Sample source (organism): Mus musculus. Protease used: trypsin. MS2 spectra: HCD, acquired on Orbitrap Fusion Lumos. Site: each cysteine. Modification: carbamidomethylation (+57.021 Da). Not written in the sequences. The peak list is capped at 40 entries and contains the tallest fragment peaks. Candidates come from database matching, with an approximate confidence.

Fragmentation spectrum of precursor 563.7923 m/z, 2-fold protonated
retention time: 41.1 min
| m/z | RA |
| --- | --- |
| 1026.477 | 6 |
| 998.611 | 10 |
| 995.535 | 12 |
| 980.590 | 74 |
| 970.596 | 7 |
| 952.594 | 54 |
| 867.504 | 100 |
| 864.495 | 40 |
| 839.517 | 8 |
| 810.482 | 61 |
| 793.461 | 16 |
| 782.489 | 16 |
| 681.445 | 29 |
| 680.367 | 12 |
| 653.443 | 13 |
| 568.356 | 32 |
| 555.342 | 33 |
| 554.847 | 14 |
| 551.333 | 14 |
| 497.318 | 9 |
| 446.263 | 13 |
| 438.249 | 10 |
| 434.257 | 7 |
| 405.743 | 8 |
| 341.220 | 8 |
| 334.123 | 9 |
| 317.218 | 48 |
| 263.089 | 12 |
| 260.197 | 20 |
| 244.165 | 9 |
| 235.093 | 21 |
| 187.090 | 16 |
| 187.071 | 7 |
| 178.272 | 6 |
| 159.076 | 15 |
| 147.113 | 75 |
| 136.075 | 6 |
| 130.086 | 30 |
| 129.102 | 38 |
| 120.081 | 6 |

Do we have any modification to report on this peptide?
None to report.

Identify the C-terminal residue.
Lysine, K.

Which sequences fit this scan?
- MMALELGPHK | 99%

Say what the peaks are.
147.113 -> y1; 438.249 -> y4; 551.333 -> y5; 680.367 -> y6; 793.461 -> y7; 864.495 -> y8; 995.535 -> y9; 263.089 -> b2; 334.123 -> b3; 129.102 -> y1-H2O; 130.086 -> y1-NH3; 235.093 -> a2
Probably co-isolated: RVLQALEGLK (2+), giving 260.197 -> y2; 317.218 -> y3; 446.263 -> y4; 497.318 -> b4; 568.356 -> b5; 681.445 -> b6; 810.482 -> b7; 867.504 -> b8; 970.596 -> y9; 980.590 -> b9